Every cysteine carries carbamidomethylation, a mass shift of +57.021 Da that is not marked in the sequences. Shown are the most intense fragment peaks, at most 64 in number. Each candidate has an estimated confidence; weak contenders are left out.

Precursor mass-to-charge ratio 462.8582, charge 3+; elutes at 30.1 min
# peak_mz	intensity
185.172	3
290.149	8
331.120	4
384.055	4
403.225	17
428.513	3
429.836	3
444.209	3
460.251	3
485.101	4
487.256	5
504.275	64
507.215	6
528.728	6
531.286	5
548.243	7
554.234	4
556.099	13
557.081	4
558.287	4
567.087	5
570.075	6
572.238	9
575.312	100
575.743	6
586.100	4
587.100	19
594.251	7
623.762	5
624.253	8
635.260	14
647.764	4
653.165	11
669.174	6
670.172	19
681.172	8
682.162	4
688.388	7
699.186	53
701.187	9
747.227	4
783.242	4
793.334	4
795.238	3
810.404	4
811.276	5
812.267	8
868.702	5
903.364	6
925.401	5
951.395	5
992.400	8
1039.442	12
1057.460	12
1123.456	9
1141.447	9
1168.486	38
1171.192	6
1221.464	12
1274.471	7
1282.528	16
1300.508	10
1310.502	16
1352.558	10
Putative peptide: SNESDLLATIDR plus an iron(III) ion in place of three protons (+52.911 Da), site not determined
Confidence: 90%
Could also be: nothing close
Protein's organism: Periconia digitata | Neutral mass: 1385.553 Da
Explained peaks: 290.149 -> y2 | 403.225 -> y3 | 504.275 -> y4 | 575.312 -> y5 | 688.388 -> y6 | 528.728 -> y9^2 | 331.120 -> b3 | 586.100 -> b5 | 699.186 -> b6 | 812.267 -> b7 | 487.256 -> y4-NH3 | 558.287 -> y5-NH3 | 951.395 -> y8-H2O | 1039.442 -> y9-NH3 | 1168.486 -> y10-NH3 | 1282.528 -> y11-NH3 | 681.172 -> b6-H2O | 682.162 -> b6-NH3 | 795.238 -> b7-NH3

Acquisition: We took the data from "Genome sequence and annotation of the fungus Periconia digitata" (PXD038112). Sample origin: Periconia digitata. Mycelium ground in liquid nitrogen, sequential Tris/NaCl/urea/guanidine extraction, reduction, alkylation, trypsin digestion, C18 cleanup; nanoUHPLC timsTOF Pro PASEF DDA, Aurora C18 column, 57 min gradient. Recorded for this sample: strain: Y3 (CNCM I-4278); material: mycelium. The peptides come from proteins digested with trypsin. Spectra from timsTOF Pro.